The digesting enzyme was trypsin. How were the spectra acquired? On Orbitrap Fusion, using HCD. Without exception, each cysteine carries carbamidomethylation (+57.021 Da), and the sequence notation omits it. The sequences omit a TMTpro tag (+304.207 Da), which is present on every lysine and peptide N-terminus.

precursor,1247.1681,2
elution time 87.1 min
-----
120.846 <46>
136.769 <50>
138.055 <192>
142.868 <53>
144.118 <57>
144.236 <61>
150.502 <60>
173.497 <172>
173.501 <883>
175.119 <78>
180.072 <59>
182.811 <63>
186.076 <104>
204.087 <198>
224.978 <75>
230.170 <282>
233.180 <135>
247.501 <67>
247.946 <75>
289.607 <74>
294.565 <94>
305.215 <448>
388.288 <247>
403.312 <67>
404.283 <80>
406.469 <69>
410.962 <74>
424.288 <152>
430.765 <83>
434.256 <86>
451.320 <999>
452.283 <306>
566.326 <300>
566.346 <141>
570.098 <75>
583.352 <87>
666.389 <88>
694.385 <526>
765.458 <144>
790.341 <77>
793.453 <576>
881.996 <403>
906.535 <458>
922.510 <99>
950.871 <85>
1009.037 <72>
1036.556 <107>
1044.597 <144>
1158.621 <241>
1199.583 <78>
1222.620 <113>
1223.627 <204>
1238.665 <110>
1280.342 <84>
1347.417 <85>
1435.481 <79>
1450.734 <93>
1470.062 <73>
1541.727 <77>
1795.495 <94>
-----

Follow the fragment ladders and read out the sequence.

With m/z 1247.1681 and charge 2+, the precursor has a neutral mass of 2492.322 Da.

y series read C-terminus first; origin at water plus a proton (19.018):
y1 451.320: +432.302 = K(+304.21)
y2 566.346: +115.026 = D
y ion 922.510: +356.164 = a stretch of undetermined residues
y ion 1036.556: +114.046 = N
y ion 1222.620: +186.064 = a gap that could be W, or A + D, or E + G
y ion 1450.734: +228.114 = a gap that could be D + L/I, or E + V
Whole peptide (MH+) minus the last y ion: 1042.59 = a stretch of undetermined residues

The b ions, taken from the N-terminus, build up from a proton (1.007):
b1 452.283: +451.276 = F with the terminal +304.21
b2 566.326: +114.043 = N
b3 694.385: +128.059 = Q
b4 793.453: +99.068 = V
b5 906.535: +113.082 = L/I
b7 1158.621: +252.086 = a gap that could be D + H

Joining the ladders at b 906.535 and y 1450.734: 137.07 = H
Joining the ladders at b 1158.621 and y 1450.734: 115.02 = D
Joining the ladders at b 1158.621 and y 1222.620: 113.10 = L/I

These singly charged ions give only part of the sequence: FNQVLHDL[186.064]N[356.164]DK. Any L could be I.

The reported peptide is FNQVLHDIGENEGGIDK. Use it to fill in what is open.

186.064 Da is GE, whose residues add up to 186.064.
356.164 Da is EGGI, whose residues add up to 356.170.
Total: 2492.316 Da calculated, 2492.322 Da from the precursor.

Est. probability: 0.99
Explained peaks:
mz,ion
451.320,y1 +K
566.346,y2 +D
922.510,y6
1036.556,y7 +N
1222.620,y9 +GE
1450.734,y11 +DI
452.283,b1 +F
566.326,b2 +N
694.385,b3 +Q
793.453,b4 +V
906.535,b5 +L
1158.621,b7 +HD
424.288,a1
666.389,a3
765.458,a4
305.215,tag ion